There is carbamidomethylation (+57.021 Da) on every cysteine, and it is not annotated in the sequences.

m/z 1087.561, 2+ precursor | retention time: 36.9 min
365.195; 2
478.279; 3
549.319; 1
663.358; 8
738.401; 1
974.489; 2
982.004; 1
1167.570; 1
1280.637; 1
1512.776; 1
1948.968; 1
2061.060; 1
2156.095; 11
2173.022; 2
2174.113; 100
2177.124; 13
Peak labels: y7 = 738.401 | y18(2+) = 982.004 | y10 = 1167.570 | y11 = 1280.637 | prec = 2174.113
Peptide: NPGVDNAIIIHEYAHGLANR - tentative

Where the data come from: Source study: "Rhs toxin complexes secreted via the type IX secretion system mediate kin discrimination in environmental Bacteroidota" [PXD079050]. In terms of species, the sample is from Chryseobacterium nematophagum. The proteins had been digested by trypsin. Tandem mass spectra were obtained on timsTOF HT.